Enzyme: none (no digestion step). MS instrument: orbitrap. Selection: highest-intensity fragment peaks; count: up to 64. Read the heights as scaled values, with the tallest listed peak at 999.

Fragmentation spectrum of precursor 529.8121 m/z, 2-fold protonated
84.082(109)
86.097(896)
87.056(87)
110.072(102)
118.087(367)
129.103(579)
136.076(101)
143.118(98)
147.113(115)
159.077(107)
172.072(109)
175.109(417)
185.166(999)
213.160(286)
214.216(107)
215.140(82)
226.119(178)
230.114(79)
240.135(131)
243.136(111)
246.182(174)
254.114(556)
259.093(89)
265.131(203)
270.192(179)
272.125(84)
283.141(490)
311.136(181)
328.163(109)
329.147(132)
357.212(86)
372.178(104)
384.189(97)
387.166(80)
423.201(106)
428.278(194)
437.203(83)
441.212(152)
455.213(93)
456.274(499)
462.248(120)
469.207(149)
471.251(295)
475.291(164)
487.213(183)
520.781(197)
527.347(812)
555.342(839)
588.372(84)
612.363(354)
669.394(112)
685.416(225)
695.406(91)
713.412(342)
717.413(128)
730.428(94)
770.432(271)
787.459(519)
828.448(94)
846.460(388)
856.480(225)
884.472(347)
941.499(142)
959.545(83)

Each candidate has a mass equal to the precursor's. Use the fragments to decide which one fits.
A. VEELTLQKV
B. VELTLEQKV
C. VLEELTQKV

C (VLEELTQKV).

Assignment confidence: very high, 98%
Peak annotations:
* 84.08 = immonium K-NH3
* 86.10 = immonium L/I
* 118.09 = y1
* 185.17 = a2
* 213.16 = b2
* 246.18 = y2
* 357.21 = y3-NH3
* 372.18 = LEE internal
* 471.25 = b4
* 475.29 = y4
* 588.37 = y5
* 717.41 = y6
* 828.45 = y7-H2O
* 846.46 = y7
* 959.55 = y8